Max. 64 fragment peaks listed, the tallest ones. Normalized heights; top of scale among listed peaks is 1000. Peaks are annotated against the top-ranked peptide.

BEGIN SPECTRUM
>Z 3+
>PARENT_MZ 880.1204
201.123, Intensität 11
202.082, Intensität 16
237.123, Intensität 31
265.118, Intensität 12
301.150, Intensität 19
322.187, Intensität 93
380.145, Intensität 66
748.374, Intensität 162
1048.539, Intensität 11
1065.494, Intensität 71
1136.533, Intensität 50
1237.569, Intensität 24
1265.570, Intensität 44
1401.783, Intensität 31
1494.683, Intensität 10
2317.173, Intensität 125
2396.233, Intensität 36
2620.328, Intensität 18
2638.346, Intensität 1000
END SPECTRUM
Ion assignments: {"y2": 322.19, "y12": 1401.78, "y18 2+": 1048.54, "y21": 2396.23, "b11": 1237.57, "b21": 2317.17, "precursor": 2638.35}
Hits:
#1 IESGRTEYVSDIVESVGRIPEFR (weak)
Neutral mass: 2637.339 Da

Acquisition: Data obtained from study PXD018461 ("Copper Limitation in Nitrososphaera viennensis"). The sample was prepared from Nitrososphaera viennensis EN76. Sample conditions: strain: EN76; material: cells; treatment: copper limitation (TETA chelator); time: 13 days; extract: TRIzol protein extract. Protease used: trypsin. Instrument for these spectra: Q Exactive Plus. Charge deconvolution was applied to those fragments whose charge was readable.